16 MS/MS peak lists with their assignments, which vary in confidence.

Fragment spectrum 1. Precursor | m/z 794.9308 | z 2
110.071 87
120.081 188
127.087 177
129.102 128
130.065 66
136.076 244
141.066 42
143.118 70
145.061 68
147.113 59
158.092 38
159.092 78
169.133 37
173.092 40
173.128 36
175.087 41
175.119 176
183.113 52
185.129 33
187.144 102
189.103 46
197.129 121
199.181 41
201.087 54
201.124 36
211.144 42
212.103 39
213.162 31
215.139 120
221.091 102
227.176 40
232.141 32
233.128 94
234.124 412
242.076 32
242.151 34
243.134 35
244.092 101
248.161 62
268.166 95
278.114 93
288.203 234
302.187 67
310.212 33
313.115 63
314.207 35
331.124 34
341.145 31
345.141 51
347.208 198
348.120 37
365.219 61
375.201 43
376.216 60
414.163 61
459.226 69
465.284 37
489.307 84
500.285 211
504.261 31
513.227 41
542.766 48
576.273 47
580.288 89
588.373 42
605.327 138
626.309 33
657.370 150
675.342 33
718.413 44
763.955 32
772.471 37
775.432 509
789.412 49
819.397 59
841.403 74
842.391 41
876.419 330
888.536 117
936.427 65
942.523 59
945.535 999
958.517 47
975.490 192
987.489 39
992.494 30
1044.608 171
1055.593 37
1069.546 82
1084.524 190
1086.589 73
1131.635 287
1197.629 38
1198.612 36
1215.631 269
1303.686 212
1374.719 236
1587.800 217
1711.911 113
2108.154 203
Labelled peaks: 158.092 [y1-NH3]; 175.119 [y1]; 187.144 [a2]; 197.129 [b2-H2O]; 215.139 [b2]; 268.166 [b3-H2O]; 288.203 [y2]; 313.115 [int. AD[+57.0215]S-H2O]; 331.124 [int. AD[+57.0215]S]; 345.141 [int. TAD[+57.0215]]; 605.327 [y5]; 626.309 [b6-H2O]; 718.413 [y6]; 775.432 [y7]; 945.535 [y9]; 1044.608 [y10]; 1131.635 [y11]; 1303.686 [y12]; 1374.719 [y13]
Peptide: ITAD[+57.0215]SVGLGLTSELR
How sure: 0.90
Mass error: +0.2 ppm; Neutral mass: 1587.847 Da; Order not fixed by the main ion series: I1-T2, G7-L8, T11-E13

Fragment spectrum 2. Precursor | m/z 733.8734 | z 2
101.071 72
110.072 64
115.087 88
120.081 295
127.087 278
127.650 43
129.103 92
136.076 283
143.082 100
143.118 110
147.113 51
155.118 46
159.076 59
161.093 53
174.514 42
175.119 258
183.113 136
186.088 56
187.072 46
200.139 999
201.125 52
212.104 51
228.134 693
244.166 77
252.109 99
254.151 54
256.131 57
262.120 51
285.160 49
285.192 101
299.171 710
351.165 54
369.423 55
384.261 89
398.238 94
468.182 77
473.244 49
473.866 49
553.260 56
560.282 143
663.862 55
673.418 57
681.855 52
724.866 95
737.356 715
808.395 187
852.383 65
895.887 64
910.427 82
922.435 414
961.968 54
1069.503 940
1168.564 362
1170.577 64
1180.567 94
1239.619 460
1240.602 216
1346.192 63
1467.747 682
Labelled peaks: 120.081 [imm(F)]; 136.076 [imm(Y)]; 175.119 [y1]; 186.088 [int. NA]; 200.139 [a2]; 228.134 [b2]; 262.120 [int. FN]; 299.171 [b3]; 398.238 [b4]; 724.866 [precursor-H2O^2]; 737.356 [y6]; 808.395 [y7]; 922.435 [y8]; 1069.503 [y9]; 1168.564 [y10]; 1239.619 [y11]
Peptide: [+57.0215]-GIAVFNAPYSNTR
How sure: 0.70
Next best: anything else, 0.30
Neutral mass: 1465.732 Da

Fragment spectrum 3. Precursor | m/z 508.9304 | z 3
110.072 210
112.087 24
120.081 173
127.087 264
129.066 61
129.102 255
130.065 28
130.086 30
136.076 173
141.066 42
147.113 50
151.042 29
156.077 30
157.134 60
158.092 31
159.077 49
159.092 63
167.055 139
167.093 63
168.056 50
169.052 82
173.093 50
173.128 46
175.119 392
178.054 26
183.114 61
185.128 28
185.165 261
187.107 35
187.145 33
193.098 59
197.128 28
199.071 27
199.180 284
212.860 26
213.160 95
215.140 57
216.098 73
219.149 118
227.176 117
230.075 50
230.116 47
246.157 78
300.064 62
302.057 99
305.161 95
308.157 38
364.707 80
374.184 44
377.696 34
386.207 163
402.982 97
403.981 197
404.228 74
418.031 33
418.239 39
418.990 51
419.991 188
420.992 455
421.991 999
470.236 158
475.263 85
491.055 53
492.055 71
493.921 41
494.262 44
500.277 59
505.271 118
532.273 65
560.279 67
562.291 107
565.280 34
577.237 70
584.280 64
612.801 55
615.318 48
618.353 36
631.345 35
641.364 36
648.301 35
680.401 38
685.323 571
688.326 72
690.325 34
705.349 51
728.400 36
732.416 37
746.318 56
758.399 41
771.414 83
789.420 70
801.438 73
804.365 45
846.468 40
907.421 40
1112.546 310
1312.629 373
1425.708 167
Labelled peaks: 110.072 [imm(H)]; 112.087 [imm(R-NH3)]; 158.092 [y1-NH3]; 175.119 [y1]; 185.165 [a2]; 213.160 [b2]; 246.157 [y2]; 386.207 [y8-H2O^2]; 418.239 [y4]; 505.271 [y5]; 618.353 [y6]; 648.301 [y12-NH3^2]; 771.414 [y8-H2O]; 789.420 [y8]; 907.421 [b8]; 1112.546 [y10]; 1312.629 [y12]; 1425.708 [y13]
Peptide: VLAEH[+57.0215]EGNISATAR
How sure: 0.40
Next best: VLAEHE[+57.0215]GNISATAR, 0.30; anything else, 0.30
The site of the modification is ambiguous.
Neutral mass: 1523.769 Da

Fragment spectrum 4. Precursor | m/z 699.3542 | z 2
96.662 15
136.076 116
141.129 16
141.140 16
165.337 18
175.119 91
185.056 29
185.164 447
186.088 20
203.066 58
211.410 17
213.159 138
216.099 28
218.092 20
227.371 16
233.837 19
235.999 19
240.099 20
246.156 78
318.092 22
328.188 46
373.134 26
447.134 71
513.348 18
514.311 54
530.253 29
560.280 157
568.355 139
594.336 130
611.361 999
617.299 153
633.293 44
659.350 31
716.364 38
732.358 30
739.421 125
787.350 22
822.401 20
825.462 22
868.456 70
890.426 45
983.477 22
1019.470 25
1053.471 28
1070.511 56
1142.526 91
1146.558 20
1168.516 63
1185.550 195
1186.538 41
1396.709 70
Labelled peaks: 175.119 [y1]; 185.056 [int. DS-H2O]; 185.164 [a2]; 203.066 [int. DS]; 213.159 [b2]; 246.156 [y2]; 318.092 [int. DSD]; 328.188 [b3]; 373.134 [int. DEQ]; 447.134 [int. DSDE]; 514.311 [y4]; 530.253 [b5]; 594.336 [y5-NH3]; 611.361 [y5]; 739.421 [y6]; 787.350 [b7]; 868.456 [y7]; 983.477 [y8]; 1070.511 [y9]; 1168.516 [y10-NH3]; 1185.550 [y10]
Peptide: LVDSDEQPPK[+43.0058]AR
How sure: 0.90
Mass error: -0.6 ppm; Neutral mass: 1396.694 Da; Order not fixed by the main ion series: L1-V2, P9-K10

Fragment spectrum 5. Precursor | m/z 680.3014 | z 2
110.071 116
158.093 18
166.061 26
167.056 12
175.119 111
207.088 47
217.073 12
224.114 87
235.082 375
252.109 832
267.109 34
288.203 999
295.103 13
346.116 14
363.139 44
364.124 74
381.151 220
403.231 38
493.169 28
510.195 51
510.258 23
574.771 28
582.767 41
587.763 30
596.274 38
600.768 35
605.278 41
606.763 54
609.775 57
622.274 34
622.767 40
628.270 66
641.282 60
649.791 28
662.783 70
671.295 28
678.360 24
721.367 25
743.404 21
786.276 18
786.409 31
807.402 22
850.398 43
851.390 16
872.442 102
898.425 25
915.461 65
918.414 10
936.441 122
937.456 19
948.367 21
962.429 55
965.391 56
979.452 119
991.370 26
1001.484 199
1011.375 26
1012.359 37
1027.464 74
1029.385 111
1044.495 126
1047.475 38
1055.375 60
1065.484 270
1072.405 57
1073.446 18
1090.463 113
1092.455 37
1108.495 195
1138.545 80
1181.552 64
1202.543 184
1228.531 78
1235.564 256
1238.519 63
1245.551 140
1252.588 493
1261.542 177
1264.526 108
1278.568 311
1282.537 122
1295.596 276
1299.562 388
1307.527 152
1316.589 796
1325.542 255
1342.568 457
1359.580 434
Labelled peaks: 110.071 [imm(H)]; 158.093 [y1-NH3]; 175.119 [y1]; 224.114 [a2]; 235.082 [b2-NH3]; 252.109 [b2]; 288.203 [y2]; 363.139 [b3-H2O]; 364.124 [b3-NH3]; 381.151 [b3]; 403.231 [y3]; 493.169 [b4-NH3]; 510.195 [b4]; 671.295 [precursor-H2O^2]; 721.367 [y5]; 786.276 [b6]; 786.409 [y6-CH4SO]; 850.398 [y6]; 962.429 [y7-NH3]; 979.452 [y7]; 1044.495 [y8-CH4SO]; 1055.375 [b8-NH3]; 1072.405 [b8]; 1108.495 [y8]; 1181.552 [y9-CH4SO]; 1228.531 [y9-NH3]; 1245.551 [y9]
Peptide: NHEEEM[+15.9949]K[+43.0058]DLR
How sure: 0.90
Mass error: -0.2 ppm; Neutral mass: 1358.588 Da; Order not fixed by the main ion series: none

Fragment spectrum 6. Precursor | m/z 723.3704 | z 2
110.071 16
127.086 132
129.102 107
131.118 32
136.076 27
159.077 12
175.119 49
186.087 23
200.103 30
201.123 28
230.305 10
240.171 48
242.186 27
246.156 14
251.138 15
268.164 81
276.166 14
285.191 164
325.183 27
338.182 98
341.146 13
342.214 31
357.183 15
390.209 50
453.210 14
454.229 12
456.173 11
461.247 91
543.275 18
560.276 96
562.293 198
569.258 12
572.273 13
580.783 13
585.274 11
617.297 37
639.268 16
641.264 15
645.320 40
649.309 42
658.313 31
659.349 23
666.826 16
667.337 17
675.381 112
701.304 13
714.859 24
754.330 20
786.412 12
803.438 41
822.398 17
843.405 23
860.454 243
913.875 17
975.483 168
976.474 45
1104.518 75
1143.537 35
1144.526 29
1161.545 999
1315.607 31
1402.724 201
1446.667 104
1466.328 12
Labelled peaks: 175.119 [y1]; 186.087 [int. GQ]; 268.164 [b2-NH3]; 276.166 [y2]; 285.191 [b2]; 325.183 [b3-NH3]; 342.214 [b3]; 390.209 [y3]; 454.229 [b4-NH3]; 461.247 [y4]; 562.293 [y5]; 569.258 [b5-NH3]; 572.273 [y11-H2O^2]; 658.313 [y12-NH3^2]; 666.826 [y12^2]; 675.381 [y6]; 714.859 [precursor-NH3^2]; 754.330 [b7-NH3]; 786.412 [y7-NH3]; 803.438 [y7]; 860.454 [y8]; 975.483 [y9]; 1104.518 [y10]; 1143.537 [y11-H2O]; 1144.526 [y11-NH3]; 1161.545 [y11]; 1315.607 [y12-NH3]
Peptide: IK[+43.0058]GEDGQLTANTR
How sure: 0.90
Mass error: -0.5 ppm; Neutral mass: 1444.726 Da; Order not fixed by the main ion series: none

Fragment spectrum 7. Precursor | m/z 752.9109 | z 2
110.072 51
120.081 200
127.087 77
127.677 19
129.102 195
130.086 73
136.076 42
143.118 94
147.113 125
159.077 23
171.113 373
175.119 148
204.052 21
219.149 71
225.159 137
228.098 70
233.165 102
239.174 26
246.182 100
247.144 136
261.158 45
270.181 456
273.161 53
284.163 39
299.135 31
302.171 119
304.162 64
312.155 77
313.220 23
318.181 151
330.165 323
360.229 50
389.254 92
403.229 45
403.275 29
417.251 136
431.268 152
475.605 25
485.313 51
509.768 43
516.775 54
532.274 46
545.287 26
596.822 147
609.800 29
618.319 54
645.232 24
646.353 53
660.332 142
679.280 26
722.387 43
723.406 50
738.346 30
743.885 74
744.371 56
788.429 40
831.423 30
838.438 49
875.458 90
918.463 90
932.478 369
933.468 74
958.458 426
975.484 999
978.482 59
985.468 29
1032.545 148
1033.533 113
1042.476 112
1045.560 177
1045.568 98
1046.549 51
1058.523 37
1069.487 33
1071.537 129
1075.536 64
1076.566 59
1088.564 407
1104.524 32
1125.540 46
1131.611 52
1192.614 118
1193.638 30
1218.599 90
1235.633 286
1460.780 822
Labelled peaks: 120.081 [imm(F)]; 143.118 [a2]; 171.113 [b2]; 175.119 [y1]; 219.149 [int. VF-CO]; 233.165 [int. FL-CO]; 247.144 [int. VF]; 261.158 [int. FL]; 270.181 [b3]; 304.162 [y2]; 318.181 [int. AVF]; 360.229 [int. VFL]; 389.254 [a4]; 403.229 [y3]; 417.251 [b4]; 431.268 [int. AVFL]; 532.274 [y4]; 609.800 [y10-NH3^2]; 618.319 [y10^2]; 660.332 [y5]; 831.423 [y6]; 918.463 [y7]; 958.458 [y8-NH3]; 975.484 [y8]; 1071.537 [y9-NH3]; 1088.564 [y9]; 1218.599 [y10-NH3]; 1235.633 [y10]
Peptide: VAVFLGSK[+43.0058]QEVER
How sure: 0.85
Next best: anything else, 0.15
Mass error: +1.8 ppm; Neutral mass: 1503.807 Da; Order not fixed by the main ion series: V1-A2

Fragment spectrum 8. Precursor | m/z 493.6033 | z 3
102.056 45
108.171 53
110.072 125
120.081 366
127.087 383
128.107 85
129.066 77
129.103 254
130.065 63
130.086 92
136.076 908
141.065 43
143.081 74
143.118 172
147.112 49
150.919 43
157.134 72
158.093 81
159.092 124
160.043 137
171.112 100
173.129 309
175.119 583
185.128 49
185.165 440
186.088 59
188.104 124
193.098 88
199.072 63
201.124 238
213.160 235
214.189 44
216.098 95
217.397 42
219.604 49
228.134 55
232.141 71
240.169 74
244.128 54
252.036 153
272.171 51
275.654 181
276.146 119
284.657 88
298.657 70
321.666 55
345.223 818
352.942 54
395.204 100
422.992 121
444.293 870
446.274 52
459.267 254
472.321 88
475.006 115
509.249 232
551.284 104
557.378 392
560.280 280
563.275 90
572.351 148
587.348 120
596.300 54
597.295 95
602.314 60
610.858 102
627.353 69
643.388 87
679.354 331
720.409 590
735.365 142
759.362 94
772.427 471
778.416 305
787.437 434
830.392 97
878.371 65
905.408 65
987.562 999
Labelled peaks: 102.056 [imm(E)]; 136.076 [imm(Y)]; 158.093 [y1-NH3]; 175.119 [y1]; 188.104 [a2]; 199.072 [b2-NH3]; 216.098 [b2]; 345.223 [y3]; 444.293 [y4]; 446.274 [y7^2]; 509.249 [b8-H2O^2]; 557.378 [y5]; 596.300 [b10^2]; 759.362 [b6]; 905.408 [b7-NH3]
Peptide: NTDKEK[+43.0058]YLVGIR
How sure: 0.85
Next best: anything else, 0.15
Mass error: -0.6 ppm; Neutral mass: 1477.788 Da; Order not fixed by the main ion series: N1-T2, D3-E5

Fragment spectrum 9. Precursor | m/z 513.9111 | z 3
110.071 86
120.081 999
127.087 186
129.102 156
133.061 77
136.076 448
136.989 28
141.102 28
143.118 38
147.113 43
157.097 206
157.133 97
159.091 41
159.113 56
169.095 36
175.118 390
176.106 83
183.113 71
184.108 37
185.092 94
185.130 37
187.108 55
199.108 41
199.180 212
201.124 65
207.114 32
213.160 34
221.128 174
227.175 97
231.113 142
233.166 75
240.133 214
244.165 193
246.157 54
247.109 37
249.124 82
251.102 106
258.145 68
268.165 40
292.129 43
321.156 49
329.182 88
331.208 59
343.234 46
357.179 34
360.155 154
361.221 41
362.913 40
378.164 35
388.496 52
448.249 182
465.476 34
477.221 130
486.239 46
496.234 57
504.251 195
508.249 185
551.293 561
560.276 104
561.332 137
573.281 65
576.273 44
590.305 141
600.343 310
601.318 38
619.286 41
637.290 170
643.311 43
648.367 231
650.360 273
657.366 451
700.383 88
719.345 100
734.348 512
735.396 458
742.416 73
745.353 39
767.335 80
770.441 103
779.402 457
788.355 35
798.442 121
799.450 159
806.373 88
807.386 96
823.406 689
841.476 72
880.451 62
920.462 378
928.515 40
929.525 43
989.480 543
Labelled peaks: 120.081 [imm(F)]; 175.118 [y1]; 508.249 [y4]; 573.281 [b4-NH3]; 590.305 [b4]; 619.286 [y5-H2O]; 637.290 [y5]; 719.345 [b5]; 734.348 [y6]; 788.355 [b6-H2O]; 806.373 [b6]
Peptide: K[+43.0058]RFDESPEFADR
How sure: 0.85
Next best: anything else, 0.15
Mass error: +0.1 ppm; Neutral mass: 1538.711 Da; Order not fixed by the main ion series: K1-D4, F9-D11

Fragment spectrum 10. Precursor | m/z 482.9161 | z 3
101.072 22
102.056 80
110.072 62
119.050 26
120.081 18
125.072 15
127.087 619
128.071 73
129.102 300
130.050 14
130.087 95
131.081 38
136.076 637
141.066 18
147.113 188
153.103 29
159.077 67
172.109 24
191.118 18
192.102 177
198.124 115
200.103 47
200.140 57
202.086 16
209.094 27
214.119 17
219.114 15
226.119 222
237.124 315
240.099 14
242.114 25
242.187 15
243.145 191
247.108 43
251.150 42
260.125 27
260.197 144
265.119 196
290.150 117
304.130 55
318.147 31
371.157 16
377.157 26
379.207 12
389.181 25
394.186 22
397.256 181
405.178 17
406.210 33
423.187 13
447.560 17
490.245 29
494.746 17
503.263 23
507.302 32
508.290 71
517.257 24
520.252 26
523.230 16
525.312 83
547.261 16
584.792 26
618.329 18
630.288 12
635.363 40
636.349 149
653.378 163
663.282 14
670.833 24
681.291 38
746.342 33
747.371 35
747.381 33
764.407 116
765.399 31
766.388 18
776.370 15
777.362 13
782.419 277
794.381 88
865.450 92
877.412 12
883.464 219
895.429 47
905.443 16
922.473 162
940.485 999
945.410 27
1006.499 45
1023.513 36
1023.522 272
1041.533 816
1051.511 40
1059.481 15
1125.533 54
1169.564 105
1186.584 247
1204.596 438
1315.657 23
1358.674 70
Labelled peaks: 101.072 [imm(Q)]; 102.056 [imm(E)]; 110.072 [imm(H)]; 129.102 [y1-H2O]; 130.087 [y1-NH3]; 131.081 [int. TG-CO]; 136.076 [imm(Y)]; 141.066 [int. TG-H2O]; 147.113 [y1]; 159.077 [int. TG]; 226.119 [b2-NH3]; 237.124 [int. YT-CO]; 242.114 [int. TGT-H2O]; 242.187 [y2-H2O]; 243.145 [b2]; 247.108 [int. YT-H2O]; 251.150 [int. HL]; 260.125 [int. TGT]; 260.197 [y2]; 265.119 [int. YT]; 379.207 [int. QHL]; 389.181 [b3-NH3]; 394.186 [int. QQH]; 397.256 [y3]; 406.210 [b3]; 423.187 [int. YTGT]; 507.302 [y4-H2O]; 508.290 [y4-NH3]; 523.230 [int. EQQH]; 525.312 [y4]; 636.349 [y5-NH3]; 653.378 [y5]; 764.407 [y6-H2O]; 782.419 [y6]; 865.450 [y7-H2O]; 883.464 [y7]; 922.473 [y8-H2O]; 940.485 [y8]; 1023.522 [y9-H2O]; 1041.533 [y9]; 1186.584 [y10-H2O]; 1204.596 [y10]; 1358.674 [y11-NH3]
Peptide: AK[+43.0058]YTGTEQQHLK
How sure: 0.85
Next best: anything else, 0.15
Mass error: +0.1 ppm; Neutral mass: 1445.726 Da; Order not fixed by the main ion series: A1-K2

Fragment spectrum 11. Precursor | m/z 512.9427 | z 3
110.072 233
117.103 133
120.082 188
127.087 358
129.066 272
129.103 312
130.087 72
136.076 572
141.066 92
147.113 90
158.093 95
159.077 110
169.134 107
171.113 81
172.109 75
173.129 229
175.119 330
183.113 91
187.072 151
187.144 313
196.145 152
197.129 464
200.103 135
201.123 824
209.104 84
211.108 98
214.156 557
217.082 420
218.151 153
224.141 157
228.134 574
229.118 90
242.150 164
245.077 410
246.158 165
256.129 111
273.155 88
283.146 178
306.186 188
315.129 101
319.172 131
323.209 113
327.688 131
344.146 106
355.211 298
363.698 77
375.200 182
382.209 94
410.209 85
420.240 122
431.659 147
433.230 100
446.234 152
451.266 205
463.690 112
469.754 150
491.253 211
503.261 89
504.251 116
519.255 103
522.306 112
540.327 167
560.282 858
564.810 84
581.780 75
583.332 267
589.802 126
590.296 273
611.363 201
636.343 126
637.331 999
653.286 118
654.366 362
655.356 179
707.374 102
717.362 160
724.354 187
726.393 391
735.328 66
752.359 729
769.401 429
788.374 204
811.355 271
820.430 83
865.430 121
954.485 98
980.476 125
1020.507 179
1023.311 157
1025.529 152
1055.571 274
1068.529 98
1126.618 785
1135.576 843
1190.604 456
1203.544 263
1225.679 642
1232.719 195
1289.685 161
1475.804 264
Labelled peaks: no ion series assigned
Peptide: unidentified
Neutral mass: 1535.806 Da

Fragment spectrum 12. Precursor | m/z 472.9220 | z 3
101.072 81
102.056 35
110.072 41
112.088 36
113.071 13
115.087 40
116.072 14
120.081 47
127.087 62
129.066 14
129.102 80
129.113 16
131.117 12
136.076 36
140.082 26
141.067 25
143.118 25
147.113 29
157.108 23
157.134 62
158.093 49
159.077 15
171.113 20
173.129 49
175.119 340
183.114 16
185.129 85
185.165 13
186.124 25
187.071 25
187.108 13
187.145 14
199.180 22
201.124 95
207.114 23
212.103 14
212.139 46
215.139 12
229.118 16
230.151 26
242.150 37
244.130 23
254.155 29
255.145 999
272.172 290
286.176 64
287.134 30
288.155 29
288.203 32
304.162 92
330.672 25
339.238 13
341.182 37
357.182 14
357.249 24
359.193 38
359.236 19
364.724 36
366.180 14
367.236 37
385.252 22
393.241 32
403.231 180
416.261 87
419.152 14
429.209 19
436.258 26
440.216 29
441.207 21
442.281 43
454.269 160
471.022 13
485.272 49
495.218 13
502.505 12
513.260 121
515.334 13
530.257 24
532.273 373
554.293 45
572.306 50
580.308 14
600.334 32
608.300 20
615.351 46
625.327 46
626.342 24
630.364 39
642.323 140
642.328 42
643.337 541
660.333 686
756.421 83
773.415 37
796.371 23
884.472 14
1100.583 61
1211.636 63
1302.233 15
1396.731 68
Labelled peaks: 101.072 [imm(Q)]; 102.056 [imm(E)]; 112.088 [imm(R-NH3)]; 113.071 [b3-H2O^2]; 129.113 [imm(R)]; 141.067 [int. SA-H2O]; 157.108 [y1-H2O]; 157.134 [int. AI-CO]; 158.093 [y1-NH3]; 159.077 [int. SA]; 173.129 [int. LS-CO]; 175.119 [y1]; 183.114 [int. LS-H2O]; 185.129 [int. AI]; 186.124 [b2]; 187.071 [int. GE]; 201.124 [int. LS]; 229.118 [int. EV]; 242.150 [int. IQ]; 287.134 [y2-NH3]; 304.162 [y2]; 330.672 [y5^2]; 403.231 [y3]; 485.272 [b5]; 532.273 [y4]; 554.293 [b6-H2O]; 572.306 [b6]; 615.351 [a7]; 625.327 [b7-H2O]; 642.323 [y5-H2O]; 643.337 [b7]; 660.333 [y5]; 756.421 [b8]; 773.415 [y6]
Peptide: GKGELSAIQEVER picked at isotope +1
How sure: 0.99
Neutral mass: 1415.744 Da (M+1 peak); Order not fixed by the main ion series: G1-K2, G3-L5

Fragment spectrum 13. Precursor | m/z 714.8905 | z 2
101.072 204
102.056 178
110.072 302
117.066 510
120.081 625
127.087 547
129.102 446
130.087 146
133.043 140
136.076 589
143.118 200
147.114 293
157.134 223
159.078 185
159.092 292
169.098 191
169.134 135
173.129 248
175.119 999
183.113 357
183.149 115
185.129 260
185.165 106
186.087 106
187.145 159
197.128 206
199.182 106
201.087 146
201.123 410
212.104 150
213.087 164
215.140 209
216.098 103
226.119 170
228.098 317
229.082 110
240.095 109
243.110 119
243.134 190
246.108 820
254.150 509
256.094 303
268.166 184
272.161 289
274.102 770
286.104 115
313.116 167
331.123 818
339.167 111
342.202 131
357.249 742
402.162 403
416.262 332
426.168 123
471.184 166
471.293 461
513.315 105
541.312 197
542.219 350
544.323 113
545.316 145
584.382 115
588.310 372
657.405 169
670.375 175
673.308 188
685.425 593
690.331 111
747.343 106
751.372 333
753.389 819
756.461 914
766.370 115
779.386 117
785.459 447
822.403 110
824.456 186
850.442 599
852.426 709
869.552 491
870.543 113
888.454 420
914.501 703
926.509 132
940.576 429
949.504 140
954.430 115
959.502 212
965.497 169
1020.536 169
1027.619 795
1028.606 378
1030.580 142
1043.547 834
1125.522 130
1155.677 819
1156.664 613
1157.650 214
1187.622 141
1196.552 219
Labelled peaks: 129.102 [y1-H2O]; 130.087 [y1-NH3]; 147.114 [y1]; 216.098 [int. GAS]; 246.108 [a2]; 254.150 [int. SAL-H2O]; 256.094 [b2-H2O]; 272.161 [int. SAL]; 274.102 [b2]; 313.116 [b3-H2O]; 331.123 [b3]; 357.249 [y3]; 402.162 [b4]; 471.184 [b5-H2O]; 471.293 [y4]; 541.312 [y11-NH3^2]; 542.219 [b6-H2O]; 584.382 [y5]; 673.308 [b7]; 685.425 [y6]; 756.461 [y7]; 869.552 [y8]; 940.576 [y9]; 1027.619 [y10]; 1155.677 [y12]
Peptide: SE[+57.0215]GASALATINPLK
How sure: 0.50
Next best: [+57.0215]-SEGASALATINPLK, 0.25; anything else, 0.25
The site of the modification is ambiguous.
Neutral mass: 1427.766 Da

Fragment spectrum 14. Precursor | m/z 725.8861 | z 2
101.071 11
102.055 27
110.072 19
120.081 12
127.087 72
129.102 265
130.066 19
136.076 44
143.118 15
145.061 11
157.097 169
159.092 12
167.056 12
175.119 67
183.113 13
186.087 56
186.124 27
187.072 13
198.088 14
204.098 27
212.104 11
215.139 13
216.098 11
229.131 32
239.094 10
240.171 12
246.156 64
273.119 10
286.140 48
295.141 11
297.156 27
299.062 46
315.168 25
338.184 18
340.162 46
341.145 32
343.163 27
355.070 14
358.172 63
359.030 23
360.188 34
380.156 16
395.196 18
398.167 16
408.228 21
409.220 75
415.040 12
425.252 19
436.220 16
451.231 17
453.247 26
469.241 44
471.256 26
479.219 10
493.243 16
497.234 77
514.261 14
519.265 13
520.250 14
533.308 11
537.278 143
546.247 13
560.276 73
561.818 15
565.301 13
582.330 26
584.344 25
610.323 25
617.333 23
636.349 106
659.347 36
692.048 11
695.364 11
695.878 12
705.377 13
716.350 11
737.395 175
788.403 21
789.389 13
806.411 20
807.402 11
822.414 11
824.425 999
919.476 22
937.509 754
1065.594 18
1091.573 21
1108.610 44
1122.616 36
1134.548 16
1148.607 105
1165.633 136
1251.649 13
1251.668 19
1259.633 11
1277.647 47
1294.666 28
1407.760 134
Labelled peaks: 101.071 [imm(Q)]; 102.055 [imm(E)]; 129.102 [a2]; 136.076 [imm(Y)]; 157.097 [b2]; 175.119 [y1]; 187.072 [int. EG]; 229.131 [y2-NH3]; 246.156 [y2]; 286.140 [b3]; 315.168 [a4]; 340.162 [int. EGK[+43.0058]-H2O]; 343.163 [b4]; 358.172 [int. EGK[+43.0058]]; 409.220 [y3]; 471.256 [int. EGK[+43.0058]I]; 497.234 [b5-NH3]; 514.261 [b5]; 519.265 [y4-H2O]; 520.250 [y4-NH3]; 537.278 [y4]; 610.323 [b6-NH3]; 636.349 [y5]; 737.395 [y6]; 806.411 [y7-H2O]; 807.402 [y7-NH3]; 824.425 [y7]; 937.509 [y8]; 1108.610 [y9]; 1148.607 [y10-NH3]; 1165.633 [y10]; 1259.633 [b12-NH3]; 1277.647 [y11-NH3]; 1294.666 [y11]
Peptide: GVEGK[+43.0058]ISTVQYAR
How sure: 0.90
Mass error: +0.0 ppm; Neutral mass: 1449.758 Da; Order not fixed by the main ion series: G1-V2

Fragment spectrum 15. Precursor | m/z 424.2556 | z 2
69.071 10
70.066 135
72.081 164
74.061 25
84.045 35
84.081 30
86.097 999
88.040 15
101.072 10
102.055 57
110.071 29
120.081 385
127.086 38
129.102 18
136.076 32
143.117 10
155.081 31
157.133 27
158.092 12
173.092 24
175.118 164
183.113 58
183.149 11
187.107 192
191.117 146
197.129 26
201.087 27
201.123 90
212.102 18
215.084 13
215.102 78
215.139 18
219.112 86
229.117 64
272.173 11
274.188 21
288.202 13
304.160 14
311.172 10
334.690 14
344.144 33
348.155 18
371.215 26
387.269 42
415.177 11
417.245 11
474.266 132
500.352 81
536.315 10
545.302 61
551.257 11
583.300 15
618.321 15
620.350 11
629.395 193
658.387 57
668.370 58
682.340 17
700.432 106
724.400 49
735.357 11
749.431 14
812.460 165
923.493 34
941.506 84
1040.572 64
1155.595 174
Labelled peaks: 72.081 [imm(V)]; 84.045 [imm(E-H2O)]; 86.097 [imm(L/I)]; 102.055 [imm(E)]; 120.081 [imm(F)]; 158.092 [y1-NH3]; 173.092 [int. AE-CO]; 175.118 [y1]; 191.117 [a2]; 201.087 [int. AE]; 219.112 [b2]; 274.188 [y2]; 348.155 [b3]; 387.269 [y3]; 500.352 [y4]; 629.395 [y5]; 700.432 [y6]
Peptide: FAEILVR
How sure: 0.95
Mass error: +0.4 ppm; Neutral mass: 846.497 Da; Order not fixed by the main ion series: none

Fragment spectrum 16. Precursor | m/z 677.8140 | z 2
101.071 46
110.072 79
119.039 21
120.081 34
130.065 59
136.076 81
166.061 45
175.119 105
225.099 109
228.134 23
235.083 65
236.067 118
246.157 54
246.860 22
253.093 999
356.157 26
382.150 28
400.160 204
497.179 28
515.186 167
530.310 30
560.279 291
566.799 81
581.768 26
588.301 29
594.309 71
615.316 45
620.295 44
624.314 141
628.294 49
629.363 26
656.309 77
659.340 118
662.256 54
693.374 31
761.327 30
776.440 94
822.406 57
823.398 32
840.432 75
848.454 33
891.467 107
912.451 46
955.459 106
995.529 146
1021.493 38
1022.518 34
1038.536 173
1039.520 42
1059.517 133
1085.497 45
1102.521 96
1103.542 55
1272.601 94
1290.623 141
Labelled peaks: 110.072 [imm(H)]; 120.081 [imm(F)]; 175.119 [y1]; 225.099 [a2]; 235.083 [b2-H2O]; 253.093 [b2]; 382.150 [b3-H2O]; 400.160 [b3]; 497.179 [b4-H2O]; 515.186 [b4]; 588.301 [y9-CH4SO^2]; 594.309 [y4]; 620.295 [y9^2]; 662.256 [b5]; 693.374 [y5]; 761.327 [b6]; 776.440 [y6-CH4SO]; 823.398 [y6-NH3]; 840.432 [y6]; 891.467 [y7-CH4SO]; 955.459 [y7]; 1038.536 [y8-CH4SO]; 1085.497 [y8-NH3]; 1102.521 [y8]
Peptide: DHFDFVTK[+43.0058]M[+15.9949]R
How sure: 0.85
Next best: anything else, 0.15
Mass error: -0.1 ppm; Neutral mass: 1353.613 Da; Order not fixed by the main ion series: T7-M9

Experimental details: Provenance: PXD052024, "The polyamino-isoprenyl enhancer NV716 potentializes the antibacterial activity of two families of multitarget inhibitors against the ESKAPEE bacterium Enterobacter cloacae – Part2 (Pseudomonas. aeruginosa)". Species of origin: Pseudomonas aeruginosa BWHPSA046. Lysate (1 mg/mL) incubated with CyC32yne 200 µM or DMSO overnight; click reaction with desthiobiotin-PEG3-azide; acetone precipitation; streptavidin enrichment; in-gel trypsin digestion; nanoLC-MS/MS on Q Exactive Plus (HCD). The digest was prepared with trypsin. Instrument | Q Exactive Plus. Multiply charged fragments may be listed at their singly charged m/z, since the data were charge-deconvoluted.